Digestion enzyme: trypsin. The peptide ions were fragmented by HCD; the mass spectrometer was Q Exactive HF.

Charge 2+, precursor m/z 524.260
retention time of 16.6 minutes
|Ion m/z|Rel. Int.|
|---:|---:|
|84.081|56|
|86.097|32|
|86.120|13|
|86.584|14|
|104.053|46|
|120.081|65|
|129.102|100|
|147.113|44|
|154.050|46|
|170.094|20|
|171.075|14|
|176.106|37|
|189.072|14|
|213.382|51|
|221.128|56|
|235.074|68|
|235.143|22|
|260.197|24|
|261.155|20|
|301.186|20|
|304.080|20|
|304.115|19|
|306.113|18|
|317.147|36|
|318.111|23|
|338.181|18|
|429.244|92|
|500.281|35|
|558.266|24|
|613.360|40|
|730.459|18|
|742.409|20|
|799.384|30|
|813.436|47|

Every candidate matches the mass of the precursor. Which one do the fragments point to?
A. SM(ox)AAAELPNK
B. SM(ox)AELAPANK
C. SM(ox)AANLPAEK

SM(ox)AELAPANK, listed as B. Counting the matched b and y ions gives 6 for A, 9 for B and 5 for C.

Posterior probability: 0.99
Ions assigned: 147.113: y(1)+ +K, 261.155: y(2)+ +N, 429.244: y(4)+ +PA, 500.281: y(5)+ +A, 613.360: y(6)+ +L, 742.409: y(7)+ +E, 813.436: y(8)+ +A, 235.074: b(2)+ +SM(ox), 306.113: b(3)+ +A, 129.102: y(1)-H2O+, 171.075: b(2)-CH4SO+, 84.081: imm. K-NH3, 86.097: imm. L/I, 104.053: imm. M